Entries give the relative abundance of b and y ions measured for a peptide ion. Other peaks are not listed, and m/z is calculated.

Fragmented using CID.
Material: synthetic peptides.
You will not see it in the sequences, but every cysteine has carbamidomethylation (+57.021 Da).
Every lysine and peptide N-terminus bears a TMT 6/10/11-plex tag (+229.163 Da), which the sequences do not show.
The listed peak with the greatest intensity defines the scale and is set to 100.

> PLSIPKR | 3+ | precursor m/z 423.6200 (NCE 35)
175.119 -> I=24 = y1
266.692 -> I=2 = y2^2
315.218 -> I=15 = y3^2
371.760 -> I=6 = y4^2
415.276 -> I=13 = y5^2
440.307 -> I=13 = b2
471.819 -> I=11 = y6^2
527.339 -> I=56 = b3
547.871 -> I=100 = b6^2
629.430 -> I=7 = y3
640.423 -> I=15 = b4

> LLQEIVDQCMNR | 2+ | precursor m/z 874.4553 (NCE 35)
343.254 -> I=18 = b1
420.202 -> I=2 = y3
456.338 -> I=16 = b2
580.233 -> I=5 = y4
584.397 -> I=15 = b3
646.790 -> I=1 = y10^2
703.332 -> I=3 = y11^2
708.292 -> I=100 = y5
713.440 -> I=32 = b4
823.319 -> I=19 = y6
826.524 -> I=27 = b5
922.387 -> I=15 = y7
925.592 -> I=21 = b6
1035.471 -> I=19 = y8
1040.619 -> I=92 = b7
1164.514 -> I=15 = y9
1168.677 -> I=7 = b8
1292.572 -> I=15 = y10
1328.708 -> I=4 = b9
1405.656 -> I=23 = y11
1459.749 -> I=3 = b10
1573.792 -> I=6 = b11

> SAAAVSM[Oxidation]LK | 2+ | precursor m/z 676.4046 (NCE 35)
317.202 -> I=19 = b1
376.276 -> I=54 = y1
388.239 -> I=27 = b2
447.270 -> I=4 = y6^2
459.276 -> I=45 = b3
482.789 -> I=1 = y7^2
489.360 -> I=29 = y2
518.307 -> I=2 = y8^2
530.314 -> I=68 = b4
629.382 -> I=100 = b5
636.395 -> I=21 = y3
716.414 -> I=27 = b6
723.427 -> I=47 = y4
822.496 -> I=24 = y5
863.449 -> I=11 = b7
893.533 -> I=23 = y6
964.570 -> I=15 = y7
976.534 -> I=20 = b8
1035.607 -> I=13 = y8

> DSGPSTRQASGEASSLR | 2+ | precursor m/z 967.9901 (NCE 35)
345.197 -> I=2 = b1
533.304 -> I=4 = y5
673.335 -> I=1 = b5
701.842 -> I=1 = b12^2
723.868 -> I=1 = y14^2
774.383 -> I=1 = b6
780.876 -> I=3 = b14^2
795.895 -> I=100 = y16^2
806.400 -> I=2 = y8
824.392 -> I=2 = b15^2
877.437 -> I=2 = y9
880.934 -> I=4 = b16^2
930.484 -> I=2 = b7
1005.496 -> I=2 = y10
1058.543 -> I=2 = b8
1402.676 -> I=3 = b12
1760.861 -> I=1 = b16

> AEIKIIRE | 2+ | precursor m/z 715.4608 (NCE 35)
301.207 -> I=8 = b1
304.162 -> I=3 = y2
417.246 -> I=4 = y3
430.250 -> I=22 = b2
444.297 -> I=1 = y5^2
450.800 -> I=8 = b4^2
500.839 -> I=10 = y6^2
507.342 -> I=13 = b5^2
530.330 -> I=5 = y4
543.334 -> I=6 = b3
563.884 -> I=30 = b6^2
565.361 -> I=7 = y7^2
641.934 -> I=100 = b7^2
887.588 -> I=10 = y5
900.592 -> I=8 = b4
1000.672 -> I=19 = y6
1013.676 -> I=6 = b5
1126.760 -> I=8 = b6
1129.714 -> I=10 = y7

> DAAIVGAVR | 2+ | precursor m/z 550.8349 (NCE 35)
175.119 -> I=9 = y1
274.187 -> I=3 = y2
345.197 -> I=73 = b1
402.246 -> I=2 = y4
416.234 -> I=4 = b2
487.271 -> I=3 = b3
501.314 -> I=4 = y5
600.355 -> I=8 = b4
614.398 -> I=2 = y6
685.436 -> I=5 = y7
699.424 -> I=6 = b5
756.473 -> I=100 = y8
827.482 -> I=15 = b7
926.551 -> I=14 = b8